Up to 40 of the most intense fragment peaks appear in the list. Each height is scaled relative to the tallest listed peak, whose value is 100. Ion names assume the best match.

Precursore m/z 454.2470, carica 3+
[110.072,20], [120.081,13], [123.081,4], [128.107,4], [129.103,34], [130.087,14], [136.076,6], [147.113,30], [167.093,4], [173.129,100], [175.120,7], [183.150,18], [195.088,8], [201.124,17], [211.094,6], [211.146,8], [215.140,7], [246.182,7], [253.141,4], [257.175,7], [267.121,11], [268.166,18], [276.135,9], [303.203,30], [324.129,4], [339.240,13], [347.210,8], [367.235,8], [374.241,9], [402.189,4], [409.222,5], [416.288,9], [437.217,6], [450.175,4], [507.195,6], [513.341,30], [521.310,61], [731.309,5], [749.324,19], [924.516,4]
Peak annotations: 110.072 immonium H, 129.103 y1-H2O, 130.087 y1-NH3, 147.113 y1, 215.140 a2, 246.182 y2, 257.175 y5 2+, 268.166 int PIG, 303.203 y3, 324.129 int EGH, 367.235 int VPIG, 409.222 a4, 416.288 y4, 437.217 b4, 450.175 int HTD[Dehydrated]N, 513.341 y5, 731.309 b7-H2O, 749.324 b7, 924.516 y9
Proposed sequence: IEGHTD[Dehydrated]NVPIGVK (uncertain, 60%); alternatively IEGHT[Dehydrated]DNVPIGVK (outside chance, 25%)
The site of the modification is ambiguous.
Protein: OmpA-like domain-containing protein (NITMOv2_2507, A0A0K2GD97); Position in protein: 424-436; Neutral mass: 1359.719 Da

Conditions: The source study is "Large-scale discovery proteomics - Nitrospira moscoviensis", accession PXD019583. The sample was sourced from Nitrospira moscoviensis. Sample details: strain: M-1; genome: NZ_CP011801.1; material: cells; medium: NOB mineral salts medium with nitrite; setting: membrane bioreactor, steady state; extract: membrane protein fraction (DDM solubilised). Protease for the digest: trypsin. Acquisition instrument: Q Exactive.